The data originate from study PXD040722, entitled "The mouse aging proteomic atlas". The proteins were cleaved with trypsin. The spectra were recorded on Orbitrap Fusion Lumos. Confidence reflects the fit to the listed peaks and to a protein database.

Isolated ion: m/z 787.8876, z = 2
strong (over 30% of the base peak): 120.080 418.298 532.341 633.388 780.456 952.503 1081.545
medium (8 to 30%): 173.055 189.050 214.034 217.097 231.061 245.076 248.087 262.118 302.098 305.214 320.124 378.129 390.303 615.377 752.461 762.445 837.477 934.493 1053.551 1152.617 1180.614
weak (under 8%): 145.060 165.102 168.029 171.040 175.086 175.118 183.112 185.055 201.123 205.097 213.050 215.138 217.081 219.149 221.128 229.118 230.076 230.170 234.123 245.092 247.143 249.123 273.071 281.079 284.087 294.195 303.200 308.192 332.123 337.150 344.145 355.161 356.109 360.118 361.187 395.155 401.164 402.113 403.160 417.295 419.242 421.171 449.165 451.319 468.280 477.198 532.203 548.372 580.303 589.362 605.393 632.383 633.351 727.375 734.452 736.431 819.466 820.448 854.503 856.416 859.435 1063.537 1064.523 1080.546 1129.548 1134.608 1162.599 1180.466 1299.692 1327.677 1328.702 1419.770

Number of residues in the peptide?
Peptide length = 11 residues.

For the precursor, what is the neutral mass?
The value is 1573.761 Da, the product of (m/z − 1.00728) and 2.

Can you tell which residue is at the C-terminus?
D (aspartate).

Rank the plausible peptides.
[TMTpro]-LNTFGDEVFND (firm)

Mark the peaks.
120.080 → imm. F
145.060 → internal GD-CO
173.055 → internal GD
201.123 → internal EV-CO
205.097 → internal FG
217.081 → internal DE-CO
219.149 → internal VF-CO
221.128 → internal TF-CO
229.118 → internal EV
230.076 → y2-H2O
231.061 → y2-NH3
234.123 → internal FN-CO
245.076 → internal DE
247.143 → internal VF
248.087 → y2
249.123 → internal TF
262.118 → internal FN
284.087 → internal GDE-H2O
302.098 → internal GDE
305.214 → tag ion
320.124 → internal FGD
344.145 → internal DEV
361.187 → internal VFN
378.129 → y3-NH3
390.303 → a1
395.155 → y3
401.164 → internal GDEV
418.298 → b1
421.171 → internal TFGD
449.165 → internal FGDE
477.198 → y4-NH3
532.341 → b2
605.393 → a3
615.377 → b3-H2O
633.388 → b3
752.461 → a4
762.445 → b4-H2O
780.456 → b4
819.466 → b5-H2O
820.448 → b5-NH3
837.477 → b5
934.493 → b6-H2O
952.503 → b6
1053.551 → a7
1063.537 → b7-H2O
1064.523 → b7-NH3
1081.545 → b7
1152.617 → a8
1162.599 → b8-H2O
1180.614 → b8
1299.692 → a9
1327.677 → b9

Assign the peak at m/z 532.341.
The annotation at m/z 532.341 is b2, which stands for the first 2 residues (LN), charge 1+.